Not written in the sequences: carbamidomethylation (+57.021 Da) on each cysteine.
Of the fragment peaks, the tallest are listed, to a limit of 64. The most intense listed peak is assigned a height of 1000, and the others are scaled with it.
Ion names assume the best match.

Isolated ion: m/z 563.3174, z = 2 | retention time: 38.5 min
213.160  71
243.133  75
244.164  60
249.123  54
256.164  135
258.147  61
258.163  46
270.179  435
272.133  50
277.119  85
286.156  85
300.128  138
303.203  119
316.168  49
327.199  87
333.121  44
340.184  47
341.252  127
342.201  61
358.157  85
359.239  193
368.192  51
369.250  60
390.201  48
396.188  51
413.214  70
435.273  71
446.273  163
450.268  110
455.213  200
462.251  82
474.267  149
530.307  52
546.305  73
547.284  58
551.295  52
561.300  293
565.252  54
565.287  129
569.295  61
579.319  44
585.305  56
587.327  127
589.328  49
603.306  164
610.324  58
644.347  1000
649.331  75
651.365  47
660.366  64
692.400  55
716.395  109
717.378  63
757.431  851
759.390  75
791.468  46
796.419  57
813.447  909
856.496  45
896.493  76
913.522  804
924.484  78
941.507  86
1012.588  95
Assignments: 359.239 is y3, 474.267 is y4, 603.306 is y5, 716.395 is y6, 813.447 is y7, 941.507 is y8, 585.305 is y5-H2O, 796.419 is y7-NH3, 924.484 is y8-NH3, 462.251 is y8-H2O++, 340.184 is internal-PLE, 455.213 is internal-PLED
Rank 1: LAQPLEDIAR
Probability correct: 99%
Other possibilities: none found
Formula: C49H84N14O16
Theoretical neutral mass: 1124.6190 Da
Cleavages seen: 6 of 9
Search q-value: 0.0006
Neutral mass: 1124.620 Da

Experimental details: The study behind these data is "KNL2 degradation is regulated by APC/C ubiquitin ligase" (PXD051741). Sample origin: Arabidopsis thaliana. Sample conditions: extract: IgG bead affinity purification, in-gel tryptic digest. Enzyme: trypsin. Data acquired on maXis.